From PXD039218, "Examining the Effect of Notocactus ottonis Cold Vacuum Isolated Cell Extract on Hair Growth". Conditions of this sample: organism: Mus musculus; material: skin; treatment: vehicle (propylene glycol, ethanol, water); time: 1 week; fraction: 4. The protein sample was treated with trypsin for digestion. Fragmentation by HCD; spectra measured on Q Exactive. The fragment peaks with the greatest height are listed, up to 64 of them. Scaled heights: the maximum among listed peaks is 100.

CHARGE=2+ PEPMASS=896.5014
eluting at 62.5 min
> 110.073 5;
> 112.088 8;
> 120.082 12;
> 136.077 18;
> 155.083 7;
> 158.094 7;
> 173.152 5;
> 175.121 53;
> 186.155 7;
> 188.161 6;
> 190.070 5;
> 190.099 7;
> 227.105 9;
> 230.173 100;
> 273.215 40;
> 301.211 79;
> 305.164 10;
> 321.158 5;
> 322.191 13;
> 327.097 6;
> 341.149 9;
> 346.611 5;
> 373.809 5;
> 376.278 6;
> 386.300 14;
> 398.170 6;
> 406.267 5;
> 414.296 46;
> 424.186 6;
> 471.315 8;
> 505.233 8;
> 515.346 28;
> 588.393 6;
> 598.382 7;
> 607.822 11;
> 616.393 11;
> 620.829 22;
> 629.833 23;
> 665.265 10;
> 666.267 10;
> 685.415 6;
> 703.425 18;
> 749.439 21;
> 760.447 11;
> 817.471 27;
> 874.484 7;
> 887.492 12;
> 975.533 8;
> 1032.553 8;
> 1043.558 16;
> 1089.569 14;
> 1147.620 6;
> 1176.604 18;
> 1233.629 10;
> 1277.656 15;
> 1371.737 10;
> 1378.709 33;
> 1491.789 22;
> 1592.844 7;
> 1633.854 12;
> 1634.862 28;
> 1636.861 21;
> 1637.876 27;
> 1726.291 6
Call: [TMT6plex]-ALTTSGGPENTLVFR
How sure: 0.99
Elemental formula: C76[13C]4H131N20[15N]O25
Theoretical neutral mass: 1790.9730 Da
Precursor mass error: +8.5 ppm
Bond coverage: 11 of 14
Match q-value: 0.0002
Measured neutral mass: 1790.988 Da
Fragment annotation: 112.09 (immonium R-NH3), 120.08 (immonium F), 155.08 (int(GP)), 158.09 (y1-NH3), 175.12 (y1), 227.11 (int(PE)), 230.17 (intact tag), 273.22 (a1), 301.21 (b1), 305.16 (y2-NH3), 322.19 (y2), 341.15 (int(PEN)), 386.30 (a2), 398.17 (int(GPEN)), 414.30 (b2), 515.35 (b3), 588.39 (a4), 598.38 (b4-H2O), 616.39 (b4), 685.42 (b5-H2O), 703.43 (b5), 749.44 (y6), 760.45 (b6), 817.47 (b7), 887.49 (parent-H2O²⁺), 975.53 (y8), 1032.55 (y9), 1043.56 (b9), 1089.57 (y10), 1176.60 (y11), 1277.66 (y12), 1371.74 (b12), 1378.71 (y13), 1491.79 (y14)